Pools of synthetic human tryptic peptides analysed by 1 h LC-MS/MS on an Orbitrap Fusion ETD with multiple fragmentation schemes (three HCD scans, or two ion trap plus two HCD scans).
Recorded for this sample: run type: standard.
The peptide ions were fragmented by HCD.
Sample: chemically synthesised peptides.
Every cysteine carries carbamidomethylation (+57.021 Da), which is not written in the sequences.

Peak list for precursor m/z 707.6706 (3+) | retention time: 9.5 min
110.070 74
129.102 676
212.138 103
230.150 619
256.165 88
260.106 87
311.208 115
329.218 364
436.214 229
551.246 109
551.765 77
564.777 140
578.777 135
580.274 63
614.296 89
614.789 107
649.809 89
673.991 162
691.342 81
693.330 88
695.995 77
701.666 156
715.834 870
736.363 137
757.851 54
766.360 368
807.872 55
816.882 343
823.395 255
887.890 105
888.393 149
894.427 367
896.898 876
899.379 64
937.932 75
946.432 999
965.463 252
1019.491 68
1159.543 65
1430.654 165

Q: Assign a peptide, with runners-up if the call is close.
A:
1. TKVCTTPSSGHAASGKDSSSR (very high)

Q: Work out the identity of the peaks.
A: 110.070 imm. H, 212.138 b(2)-H2O, 230.150 b(2), 260.106 VC internal, 311.208 b(3)-H2O, 329.218 b(3), 436.214 y(4), 551.246 y(5), 551.765 y(11)++, 578.777 b(11)++, 580.274 y(12)++, 614.296 b(12)++, 614.789 y(13)-H2O++, 649.809 b(13)++, 673.991 y(20)+++, 691.342 b(6), 693.330 b(14)++, 701.666 prec-H2O+++, 715.834 y(15)++, 736.363 y(7), 757.851 y(16)-NH3++, 766.360 y(16)++, 807.872 y(17)-H2O++, 816.882 y(17)++, 823.395 y(8), 887.890 y(18)-H2O++, 888.393 y(18)-NH3++, 894.427 y(9), 896.898 y(18)++, 937.932 y(19)-NH3++, 946.432 y(19)++, 965.463 y(10), 1019.491 b(10), 1159.543 y(12), 1430.654 y(15)